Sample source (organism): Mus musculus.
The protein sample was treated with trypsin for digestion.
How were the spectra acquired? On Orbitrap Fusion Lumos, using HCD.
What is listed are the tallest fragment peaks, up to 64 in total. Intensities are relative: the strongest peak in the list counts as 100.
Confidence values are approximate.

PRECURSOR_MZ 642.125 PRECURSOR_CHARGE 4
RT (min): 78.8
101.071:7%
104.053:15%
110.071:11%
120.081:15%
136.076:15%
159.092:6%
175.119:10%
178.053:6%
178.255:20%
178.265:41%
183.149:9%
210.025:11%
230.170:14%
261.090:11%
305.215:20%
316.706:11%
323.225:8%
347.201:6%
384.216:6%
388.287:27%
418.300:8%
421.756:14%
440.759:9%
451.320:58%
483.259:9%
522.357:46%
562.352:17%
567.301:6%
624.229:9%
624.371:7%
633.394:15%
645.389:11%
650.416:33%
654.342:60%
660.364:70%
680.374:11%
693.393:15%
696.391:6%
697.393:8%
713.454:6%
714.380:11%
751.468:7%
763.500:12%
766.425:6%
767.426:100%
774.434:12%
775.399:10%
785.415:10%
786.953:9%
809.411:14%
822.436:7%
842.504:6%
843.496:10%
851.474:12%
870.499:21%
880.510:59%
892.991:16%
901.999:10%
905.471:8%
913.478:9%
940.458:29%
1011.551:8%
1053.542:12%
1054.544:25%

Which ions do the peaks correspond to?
[(451.32, "y1 +K(+304.21)"), (522.36, "y2 +A"), (650.42, "y3 +Q"), (763.50, "y4 +L"), (713.45, "y7(2+) +K(+304.21)ET"), (843.50, "y9(2+) +ME"), (654.34, "b3 +(+304.21)-YAD"), (767.43, "b4 +L"), (880.51, "b5 +L"), (1011.55, "b6 +M"), (786.95, "b8(2+) +EK(+304.21)"), (851.47, "b9(2+) +E"), (902.00, "b10(2+) +T"), (633.39, "y3-NH3"), (892.99, "b10-H2O(2+)"), (261.09, "internal ME"), (562.35, "internal EK(+304.21)"), (693.39, "internal MEK(+304.21)"), (822.44, "internal MEK(+304.21)E"), (101.07, "immonium Q"), (104.05, "immonium M"), (136.08, "immonium Y"), (305.22, "whole tag")]

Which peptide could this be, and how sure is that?
(+304.21)-YADLLMEK(+304.21)ETLQAK(+304.21)
P(correct): 0.99

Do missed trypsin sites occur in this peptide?
1 found, after K8.

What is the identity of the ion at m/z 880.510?
That peak, m/z 880.510, is b5: the first 5 residues (YADLL), charge 1+.

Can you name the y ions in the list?
y1, y2, y3, y4, y7 and y9.

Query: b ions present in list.
b3, b4, b5, b6, b8, b9 and b10.